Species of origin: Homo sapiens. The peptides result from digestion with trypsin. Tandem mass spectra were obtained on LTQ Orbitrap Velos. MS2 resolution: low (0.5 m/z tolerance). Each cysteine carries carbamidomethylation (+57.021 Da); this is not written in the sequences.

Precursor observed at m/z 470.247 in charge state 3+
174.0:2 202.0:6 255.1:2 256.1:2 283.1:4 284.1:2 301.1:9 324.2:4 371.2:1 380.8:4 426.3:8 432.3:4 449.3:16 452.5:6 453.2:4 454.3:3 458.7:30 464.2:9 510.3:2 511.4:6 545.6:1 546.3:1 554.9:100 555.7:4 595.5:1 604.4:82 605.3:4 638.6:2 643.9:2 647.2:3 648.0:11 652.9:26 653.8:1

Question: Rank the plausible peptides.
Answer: NSVSNFLHSLER[+6.0201]
Estimated probability: 0.99

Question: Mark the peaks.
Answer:
* 174.0 = a(2)
* 202.0 = b(2)
* 283.1 = b(3)-H2O
* 301.1 = b(3)
* 324.2 = y(5)++
* 380.8 = y(6)++
* 464.2 = p-H2O+++
* 510.3 = y(4)
* 511.4 = y(8)++
* 554.9 = y(9)++
* 604.4 = y(10)++
* 647.2 = y(5)
* 648.0 = y(11)++

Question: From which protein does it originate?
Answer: Acetyl-CoA carboxylase 1 (ACACA, Q13085), residues 646 to 657.

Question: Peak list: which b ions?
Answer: b2 and b3.

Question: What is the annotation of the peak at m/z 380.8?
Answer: Assignment for m/z 380.8: y(6)++, i.e. the last 6 residues (LHSLER), charge 2+.

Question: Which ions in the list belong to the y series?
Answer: y4, y5, y6, y8, y9, y10 and y11.